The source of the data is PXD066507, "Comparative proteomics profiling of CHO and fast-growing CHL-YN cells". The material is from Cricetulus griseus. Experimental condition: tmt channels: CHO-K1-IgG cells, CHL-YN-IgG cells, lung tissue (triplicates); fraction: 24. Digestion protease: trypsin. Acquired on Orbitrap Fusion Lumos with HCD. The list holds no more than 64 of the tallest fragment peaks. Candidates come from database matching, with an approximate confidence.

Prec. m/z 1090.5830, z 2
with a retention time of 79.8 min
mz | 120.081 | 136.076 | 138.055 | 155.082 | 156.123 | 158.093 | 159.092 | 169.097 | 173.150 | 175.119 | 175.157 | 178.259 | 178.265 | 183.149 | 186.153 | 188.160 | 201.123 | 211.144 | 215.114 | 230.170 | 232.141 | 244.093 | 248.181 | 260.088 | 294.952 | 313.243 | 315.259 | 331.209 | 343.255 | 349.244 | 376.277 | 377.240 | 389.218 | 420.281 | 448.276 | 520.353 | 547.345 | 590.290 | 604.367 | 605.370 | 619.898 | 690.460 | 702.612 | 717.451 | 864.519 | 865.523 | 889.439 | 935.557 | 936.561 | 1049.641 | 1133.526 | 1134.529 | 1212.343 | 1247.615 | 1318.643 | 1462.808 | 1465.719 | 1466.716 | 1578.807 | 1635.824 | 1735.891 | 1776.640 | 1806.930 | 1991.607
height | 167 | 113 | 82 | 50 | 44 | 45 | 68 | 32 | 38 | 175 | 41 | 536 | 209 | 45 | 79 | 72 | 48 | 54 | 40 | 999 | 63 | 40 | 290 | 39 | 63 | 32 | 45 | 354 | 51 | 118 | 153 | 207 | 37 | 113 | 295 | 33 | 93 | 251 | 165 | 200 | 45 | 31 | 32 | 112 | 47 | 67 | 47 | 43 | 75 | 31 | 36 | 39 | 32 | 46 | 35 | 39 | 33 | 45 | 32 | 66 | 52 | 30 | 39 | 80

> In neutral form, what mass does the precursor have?
First m/z − 1.00728, then × 2: 2179.151 Da.

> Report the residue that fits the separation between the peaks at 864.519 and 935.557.
Subtraction gives 71.038, which matches the residue mass of alanine (A) (71.037).

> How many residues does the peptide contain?
Residue count: 19.

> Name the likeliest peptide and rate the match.
[+229.1629]-FAVGIFAINEAIDSGDVGR
Probability correct: 99%

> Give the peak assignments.
120.081 -> Imm-F; 158.093 -> y(1)-NH3+; 175.119 -> y(1)+; 215.114 -> y(2)-NH3+; 230.170 -> tag ion; 232.141 -> y(2)+; 260.088 -> internal DSG; 331.209 -> y(3)+; 349.244 -> a(1)+; 377.240 -> b(1)+; 389.218 -> internal GIFA; 420.281 -> a(2)+; 448.276 -> b(2)+; 547.345 -> b(3)+; 590.290 -> y(6)+; 604.367 -> b(4)+; 717.451 -> b(5)+; 864.519 -> b(6)+; 889.439 -> y(9)+; 935.557 -> b(7)+